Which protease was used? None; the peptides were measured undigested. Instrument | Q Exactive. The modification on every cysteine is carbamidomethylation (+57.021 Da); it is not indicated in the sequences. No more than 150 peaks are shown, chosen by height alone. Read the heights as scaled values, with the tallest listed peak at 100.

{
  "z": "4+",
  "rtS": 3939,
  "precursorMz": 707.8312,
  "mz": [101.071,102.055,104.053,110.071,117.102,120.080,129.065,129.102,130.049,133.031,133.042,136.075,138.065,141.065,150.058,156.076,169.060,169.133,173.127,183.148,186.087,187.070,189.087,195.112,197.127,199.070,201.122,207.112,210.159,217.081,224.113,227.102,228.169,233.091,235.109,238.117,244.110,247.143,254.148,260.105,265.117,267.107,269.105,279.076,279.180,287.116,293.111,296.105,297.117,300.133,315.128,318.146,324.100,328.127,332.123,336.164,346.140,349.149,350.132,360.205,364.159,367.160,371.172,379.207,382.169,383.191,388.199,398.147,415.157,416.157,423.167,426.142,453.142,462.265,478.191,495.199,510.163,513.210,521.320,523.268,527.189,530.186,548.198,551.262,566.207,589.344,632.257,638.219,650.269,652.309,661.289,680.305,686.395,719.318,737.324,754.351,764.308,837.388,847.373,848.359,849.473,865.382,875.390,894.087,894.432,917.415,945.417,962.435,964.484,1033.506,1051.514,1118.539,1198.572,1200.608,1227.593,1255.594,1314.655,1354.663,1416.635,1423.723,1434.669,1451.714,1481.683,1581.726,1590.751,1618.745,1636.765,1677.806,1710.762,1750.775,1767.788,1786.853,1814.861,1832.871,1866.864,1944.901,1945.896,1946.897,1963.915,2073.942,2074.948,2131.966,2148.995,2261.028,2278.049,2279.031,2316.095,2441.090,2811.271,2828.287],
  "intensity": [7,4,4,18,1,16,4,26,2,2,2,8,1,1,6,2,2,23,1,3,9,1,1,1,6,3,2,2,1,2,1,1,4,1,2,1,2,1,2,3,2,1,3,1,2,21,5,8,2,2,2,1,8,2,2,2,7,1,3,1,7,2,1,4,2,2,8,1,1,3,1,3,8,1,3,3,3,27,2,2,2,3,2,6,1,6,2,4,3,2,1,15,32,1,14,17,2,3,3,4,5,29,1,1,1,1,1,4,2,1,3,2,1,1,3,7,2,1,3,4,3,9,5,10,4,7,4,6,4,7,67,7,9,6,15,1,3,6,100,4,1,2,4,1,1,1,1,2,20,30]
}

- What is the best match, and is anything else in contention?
  KVCYEGQPVGEFIRCLQNHPEHM - very strong

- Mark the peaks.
  101.071	imm. Q
102.055	imm. E
104.053	imm. M
110.071	imm. H
120.080	imm. F
133.042	imm. C(cam)
136.075	imm. Y
150.058	y1+
169.060	int EG-H2O
169.133	int PV-CO
186.087	int GQ
187.070	int EG
197.127	int PV
210.159	b2-H2O+
227.102	int PE
228.169	b2+
254.148	int PVG
260.105	int VC
265.117	int YE-CO
267.107	int EH
269.105	y2-H2O+
287.116	y2+
293.111	int YE
296.105	int CY-CO
297.117	int EGQ-H2O
315.128	int EGQ
324.100	int CY
332.123	int YEG-H2O
350.132	int YEG
360.205	a3+
364.159	int HPE
371.172	b3-NH3+
383.191	int PVGE
388.199	b3+
398.147	y3-H2O+
416.157	y3+
423.167	int VCY
453.142	int CYE
478.191	int YEGQ
495.199	y4-H2O+
510.163	int CYEG
513.210	y4+
523.268	a4+
551.262	b4+
632.257	y5-H2O+
650.269	y5+
652.309	a5+
661.289	y10++
680.305	b5+
719.318	b6-H2O+
737.324	b6+
764.308	y6+
837.388	a7+
847.373	b7-H2O+
848.359	b7-NH3+
865.382	b7+
875.390	y14-H2O++
945.417	b8-NH3+
962.435	b8+
1434.669	y11+
1581.726	y12+
1710.762	y13+
1750.775	y14-NH3+
1767.788	y14+
1866.864	y15+
1945.896	y16-H2O+
1946.897	y16-NH3+
1963.915	y16+
2131.966	y18-NH3+
2148.995	y18+
2261.028	y19-NH3+
2278.049	y19+
2316.095	b19+
2441.090	y20+
2828.287	precursor+

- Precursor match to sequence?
  Theoretical m/z 707.8321; mass error -1.3 ppm.

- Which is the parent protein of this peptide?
  Glycerol-3-phosphate dehydrogenase [NAD(+)], cytoplasmic (Gpd1, P13707), residues 327 to 349.

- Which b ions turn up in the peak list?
  b2, b3, b4, b5, b6, b7, b8 and b19.

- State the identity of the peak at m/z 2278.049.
  The signal at m/z 2278.049 corresponds to y19+, namely the last 19 residues (EGQPVGEFIRCLQNHPEHM), charge 1+.